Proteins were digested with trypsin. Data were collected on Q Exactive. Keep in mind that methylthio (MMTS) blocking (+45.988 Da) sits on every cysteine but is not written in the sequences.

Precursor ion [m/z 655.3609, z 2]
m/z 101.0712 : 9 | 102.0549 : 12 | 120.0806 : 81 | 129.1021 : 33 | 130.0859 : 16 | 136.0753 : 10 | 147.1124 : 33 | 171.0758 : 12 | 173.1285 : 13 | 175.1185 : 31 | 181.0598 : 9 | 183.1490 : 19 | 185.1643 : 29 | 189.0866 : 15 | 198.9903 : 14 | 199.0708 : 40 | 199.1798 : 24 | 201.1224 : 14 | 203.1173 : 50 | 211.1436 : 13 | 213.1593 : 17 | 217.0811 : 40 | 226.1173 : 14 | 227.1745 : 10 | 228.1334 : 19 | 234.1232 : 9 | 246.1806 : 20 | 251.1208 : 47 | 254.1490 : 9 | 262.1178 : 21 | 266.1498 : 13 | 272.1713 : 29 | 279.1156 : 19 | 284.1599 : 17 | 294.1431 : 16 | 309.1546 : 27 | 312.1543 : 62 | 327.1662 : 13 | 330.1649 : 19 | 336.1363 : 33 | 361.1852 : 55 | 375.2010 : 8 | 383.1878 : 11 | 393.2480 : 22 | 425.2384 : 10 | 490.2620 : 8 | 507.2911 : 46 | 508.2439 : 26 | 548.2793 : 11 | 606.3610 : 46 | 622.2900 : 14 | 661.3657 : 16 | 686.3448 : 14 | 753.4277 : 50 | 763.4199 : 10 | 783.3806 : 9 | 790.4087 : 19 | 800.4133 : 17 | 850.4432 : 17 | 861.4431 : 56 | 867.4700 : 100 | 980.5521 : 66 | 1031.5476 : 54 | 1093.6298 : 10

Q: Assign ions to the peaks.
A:
- y1, 147.1124
- y2, 246.1806
- y3, 393.2480
- y4, 507.2911
- y5, 606.3610
- y6, 753.4277
- y7, 867.4700
- y8, 980.5521
- y9, 1093.6298
- b2, 217.0811
- b3, 330.1649
- y1-H2O, 129.1021
- y1-NH3, 130.0859
- y4-NH3, 490.2620
- y7-NH3, 850.4432
- b2-H2O, 199.0708
- b3-H2O, 312.1543
- b4-H2O, 425.2384
- b6-H2O, 686.3448
- a1, 102.0549
- a2, 189.0866
- int(SI-CO), 173.1285
- int(IL-CO), 199.1798
- int(SI), 201.1224
- int(IL), 227.1745
- int(LN), 228.1334
- int(NF-CO), 234.1232
- int(NF), 262.1178
- int(NFV), 361.1852
- int(LNF), 375.2010
- imm. F, 120.0806

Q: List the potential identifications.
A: ESILNFVNFVK - 99%

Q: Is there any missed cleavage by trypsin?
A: No, none.

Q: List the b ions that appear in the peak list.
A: b2 and b3.

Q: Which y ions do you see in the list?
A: y1, y2, y3, y4, y5, y6, y7, y8 and y9.

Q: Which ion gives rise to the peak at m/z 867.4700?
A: The peak at m/z 867.4700 belongs to y7, i.e. the last 7 residues (NFVNFVK), charge 1+.